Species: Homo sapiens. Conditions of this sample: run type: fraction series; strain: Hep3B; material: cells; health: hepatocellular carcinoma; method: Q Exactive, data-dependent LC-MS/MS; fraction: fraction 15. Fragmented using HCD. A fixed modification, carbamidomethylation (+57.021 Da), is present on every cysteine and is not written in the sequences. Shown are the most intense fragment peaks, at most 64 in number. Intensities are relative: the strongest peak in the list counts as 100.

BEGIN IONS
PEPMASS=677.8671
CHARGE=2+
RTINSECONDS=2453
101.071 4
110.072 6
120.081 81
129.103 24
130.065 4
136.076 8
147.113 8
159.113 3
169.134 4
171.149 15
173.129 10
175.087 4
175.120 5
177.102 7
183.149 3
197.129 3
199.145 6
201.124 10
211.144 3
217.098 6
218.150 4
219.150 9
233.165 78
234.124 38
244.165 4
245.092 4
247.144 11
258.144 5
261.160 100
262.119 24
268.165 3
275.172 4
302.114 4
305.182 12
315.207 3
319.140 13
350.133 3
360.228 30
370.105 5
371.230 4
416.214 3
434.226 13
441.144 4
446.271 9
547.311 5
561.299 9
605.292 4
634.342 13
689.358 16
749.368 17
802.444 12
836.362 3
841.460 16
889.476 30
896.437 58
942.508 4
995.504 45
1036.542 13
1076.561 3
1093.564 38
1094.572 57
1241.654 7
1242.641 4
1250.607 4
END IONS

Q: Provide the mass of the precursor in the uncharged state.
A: Computed: 1353.720 Da. Method: (m/z − 1.00728) × 2.

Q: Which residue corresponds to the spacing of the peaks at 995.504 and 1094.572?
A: The gap amounts to 99.068; the matching residue is valine (V) at residue mass 99.068.

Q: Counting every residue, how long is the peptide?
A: It contains 12 residues.

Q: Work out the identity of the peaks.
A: y1 = 147.113, y2 = 218.150, y3 = 305.182, y4 = 434.226, y5 = 547.311, y6 = 634.342, y7 = 749.368, y8 = 896.437, y9 = 995.504, y10 = 1094.572, b2 = 261.160, b3 = 360.228, y1-H2O = 129.103, y2-NH3 = 201.124, y4-H2O = 416.214, y10-H2O = 1076.561, a2 = 233.165, internal VV-CO = 171.149, internal VV = 199.145, internal FV-CO = 219.150, internal FV = 247.144, internal FDS = 350.133, Imm-F = 120.081

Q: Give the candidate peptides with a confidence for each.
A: IFVVFDSIESAK
ID confidence: firm
Next best: n/a

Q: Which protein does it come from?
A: Lupus La protein (SSB, P05455), residues 154 to 165.

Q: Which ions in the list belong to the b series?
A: b2 and b3.

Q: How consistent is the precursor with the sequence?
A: Error +1.2 ppm vs. calculated m/z 677.8663.

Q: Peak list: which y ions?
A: y1, y2, y3, y4, y5, y6, y7, y8, y9 and y10.